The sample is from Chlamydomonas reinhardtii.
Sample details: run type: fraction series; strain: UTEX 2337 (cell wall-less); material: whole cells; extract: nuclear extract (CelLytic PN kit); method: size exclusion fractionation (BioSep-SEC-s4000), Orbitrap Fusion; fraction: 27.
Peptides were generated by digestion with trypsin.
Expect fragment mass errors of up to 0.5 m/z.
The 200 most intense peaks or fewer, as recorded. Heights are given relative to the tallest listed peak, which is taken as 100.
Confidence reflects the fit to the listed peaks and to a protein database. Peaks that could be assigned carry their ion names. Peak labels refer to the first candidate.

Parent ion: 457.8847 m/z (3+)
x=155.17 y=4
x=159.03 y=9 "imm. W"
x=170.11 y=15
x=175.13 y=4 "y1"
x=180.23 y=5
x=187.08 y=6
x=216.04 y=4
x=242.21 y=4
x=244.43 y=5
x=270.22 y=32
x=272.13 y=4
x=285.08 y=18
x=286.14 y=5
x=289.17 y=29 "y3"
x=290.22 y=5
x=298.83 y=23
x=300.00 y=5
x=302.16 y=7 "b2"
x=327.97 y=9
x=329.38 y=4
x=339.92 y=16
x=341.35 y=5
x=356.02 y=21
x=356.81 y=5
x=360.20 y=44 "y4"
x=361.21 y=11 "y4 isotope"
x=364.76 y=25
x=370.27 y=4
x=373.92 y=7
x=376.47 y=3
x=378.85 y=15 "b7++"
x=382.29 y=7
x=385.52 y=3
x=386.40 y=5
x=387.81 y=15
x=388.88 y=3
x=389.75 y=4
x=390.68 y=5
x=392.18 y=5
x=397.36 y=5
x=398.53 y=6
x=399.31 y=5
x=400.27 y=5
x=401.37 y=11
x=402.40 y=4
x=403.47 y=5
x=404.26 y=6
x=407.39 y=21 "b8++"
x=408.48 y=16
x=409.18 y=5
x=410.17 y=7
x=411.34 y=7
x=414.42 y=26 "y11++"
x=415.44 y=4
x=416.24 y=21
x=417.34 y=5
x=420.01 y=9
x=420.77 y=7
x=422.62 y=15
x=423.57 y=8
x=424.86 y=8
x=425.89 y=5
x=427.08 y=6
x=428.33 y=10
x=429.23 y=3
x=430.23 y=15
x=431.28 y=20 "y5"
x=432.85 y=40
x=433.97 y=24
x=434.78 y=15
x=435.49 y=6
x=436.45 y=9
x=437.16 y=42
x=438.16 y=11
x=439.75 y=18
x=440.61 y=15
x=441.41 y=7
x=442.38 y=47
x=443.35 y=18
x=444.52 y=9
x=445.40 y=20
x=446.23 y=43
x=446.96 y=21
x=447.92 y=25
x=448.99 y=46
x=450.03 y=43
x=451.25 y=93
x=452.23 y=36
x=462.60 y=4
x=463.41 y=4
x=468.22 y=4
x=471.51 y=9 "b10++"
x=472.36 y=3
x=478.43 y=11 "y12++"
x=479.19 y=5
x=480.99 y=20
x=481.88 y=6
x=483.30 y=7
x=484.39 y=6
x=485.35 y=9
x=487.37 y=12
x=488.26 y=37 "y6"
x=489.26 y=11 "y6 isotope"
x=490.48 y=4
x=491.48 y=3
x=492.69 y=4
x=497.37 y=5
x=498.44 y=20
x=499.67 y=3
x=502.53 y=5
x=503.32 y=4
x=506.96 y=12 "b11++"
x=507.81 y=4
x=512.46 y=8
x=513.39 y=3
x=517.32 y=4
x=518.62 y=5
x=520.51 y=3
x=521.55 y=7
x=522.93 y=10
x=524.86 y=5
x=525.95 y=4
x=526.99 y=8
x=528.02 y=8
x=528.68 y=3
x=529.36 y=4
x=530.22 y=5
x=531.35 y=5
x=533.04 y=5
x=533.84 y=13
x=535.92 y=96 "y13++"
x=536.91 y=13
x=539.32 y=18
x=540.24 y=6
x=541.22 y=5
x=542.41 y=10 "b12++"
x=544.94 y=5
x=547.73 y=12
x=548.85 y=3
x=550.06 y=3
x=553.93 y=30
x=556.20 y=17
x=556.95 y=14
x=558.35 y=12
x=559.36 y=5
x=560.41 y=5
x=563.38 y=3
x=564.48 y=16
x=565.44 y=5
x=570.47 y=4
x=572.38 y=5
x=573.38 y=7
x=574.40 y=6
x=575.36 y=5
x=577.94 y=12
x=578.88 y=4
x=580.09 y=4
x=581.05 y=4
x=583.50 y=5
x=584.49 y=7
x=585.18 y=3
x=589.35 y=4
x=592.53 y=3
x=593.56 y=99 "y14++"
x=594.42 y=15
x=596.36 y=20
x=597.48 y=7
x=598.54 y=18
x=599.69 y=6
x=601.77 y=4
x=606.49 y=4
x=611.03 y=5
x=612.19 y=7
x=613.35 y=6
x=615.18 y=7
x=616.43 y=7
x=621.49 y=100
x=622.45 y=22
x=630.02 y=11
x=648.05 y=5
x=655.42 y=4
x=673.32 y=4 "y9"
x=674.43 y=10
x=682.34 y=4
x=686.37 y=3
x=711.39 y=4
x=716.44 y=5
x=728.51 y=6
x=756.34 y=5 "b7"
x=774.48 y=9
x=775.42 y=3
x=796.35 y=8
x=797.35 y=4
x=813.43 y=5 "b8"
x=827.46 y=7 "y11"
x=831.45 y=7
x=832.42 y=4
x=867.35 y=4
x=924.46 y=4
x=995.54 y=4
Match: WDDKPGGGAGAAGGR (very high)
Matched intensity: 21%
Bonds covered: 12 of 14
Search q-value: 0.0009
Protein match: Uncharacterized protein (CHLRE_12g494100v5, A0A2K3D1T9)
Protein's organism: Chlamydomonas reinhardtii
Residues the ladder does not order: P5-G6